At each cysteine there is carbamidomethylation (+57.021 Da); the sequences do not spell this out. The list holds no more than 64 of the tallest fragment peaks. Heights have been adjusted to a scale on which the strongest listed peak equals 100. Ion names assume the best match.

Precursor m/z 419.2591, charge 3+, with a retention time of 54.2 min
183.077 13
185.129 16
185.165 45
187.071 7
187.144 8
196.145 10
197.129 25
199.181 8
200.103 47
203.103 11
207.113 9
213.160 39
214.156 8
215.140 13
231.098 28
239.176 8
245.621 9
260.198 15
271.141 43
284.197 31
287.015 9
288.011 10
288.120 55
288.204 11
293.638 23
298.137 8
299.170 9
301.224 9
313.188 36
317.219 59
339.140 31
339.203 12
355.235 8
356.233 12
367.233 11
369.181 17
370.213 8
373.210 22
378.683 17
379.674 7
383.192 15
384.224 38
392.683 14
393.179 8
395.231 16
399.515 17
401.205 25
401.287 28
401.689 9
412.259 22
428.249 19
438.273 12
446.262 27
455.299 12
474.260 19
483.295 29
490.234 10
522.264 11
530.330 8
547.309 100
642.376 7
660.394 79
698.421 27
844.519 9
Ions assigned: a(2) at 185.165 | b(2) at 213.160 | y(2) at 260.198 | internal AQA at 271.141 | b(3) at 284.197 | internal TEG at 288.120 | internal LAQ at 313.188 | y(3) at 317.219 | internal LAQA at 384.224 | b(4)-NH3 at 395.231 | internal ITEG at 401.205 | b(4) at 412.259 | y(4)-H2O at 428.249 | y(4) at 446.262 | a(5) at 455.299 | b(5) at 483.295 | y(5) at 547.309 | y(6) at 660.394 | y(8) at 844.519
Suggested sequence: VLAQAIITEGLK
ID confidence: high, 99%
Modifications: none
Elemental formula: C57H102N14O17
Theoretical neutral mass: 1254.7547 Da
Precursor error: +0.6 ppm
Share of listed intensity explained: 52%
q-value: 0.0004
Precursor neutral mass: 1254.755 Da
Cleavage: one end was not made by the enzyme
Residues whose order the peaks leave open: V1-L2, L11-K12

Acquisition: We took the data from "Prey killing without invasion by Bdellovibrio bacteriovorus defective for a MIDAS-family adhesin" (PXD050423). Experimental condition: organism: Escherichia coli prey with Bdellovibrio bacteriovorus predator; strain: B. bacteriovorus HD100 Δbd0875 on E. coli S17-1; material: empty bdelloplasts enriched by Percoll gradient; genotype: predator deletion of bd0875 (MIDAS adhesin). The proteins had been digested by trypsin. MS instrument: Q Exactive | fragmentation: HCD.